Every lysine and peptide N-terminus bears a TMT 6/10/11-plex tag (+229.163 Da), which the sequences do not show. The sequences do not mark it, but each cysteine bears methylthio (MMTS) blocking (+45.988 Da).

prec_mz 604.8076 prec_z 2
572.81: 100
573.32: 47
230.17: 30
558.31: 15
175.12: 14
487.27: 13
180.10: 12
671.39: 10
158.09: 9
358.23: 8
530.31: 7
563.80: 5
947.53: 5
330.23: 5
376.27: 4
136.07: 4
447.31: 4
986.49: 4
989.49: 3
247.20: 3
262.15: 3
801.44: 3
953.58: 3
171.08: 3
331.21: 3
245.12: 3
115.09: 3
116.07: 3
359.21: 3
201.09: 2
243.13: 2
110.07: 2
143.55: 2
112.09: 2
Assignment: QEALEM[+15.9949]SR
Confidence in the match: high, 99%
Chemical formula: C46[13C]4H86N13[15N]O18S
Share of listed intensity explained: 65%
Backbone bonds with an ion: 6 of 7
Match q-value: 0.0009
Peaks accounted for: 572.81 is precursor-CH4SO++ | 230.17 is tag ion | 558.31 is b3 | 175.12 is y1 | 487.27 is b2 | 671.39 is b4 | 158.09 is y1-NH3 | 358.23 is b1 | 530.31 is a3 | 330.23 is a1 | 262.15 is y2 | 245.12 is y2-NH3 | 112.09 is imm R-NH3

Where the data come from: The study covers Mus musculus and Rattus norvegicus. The peptides result from digestion with trypsin. Source instrument: Q Exactive HF.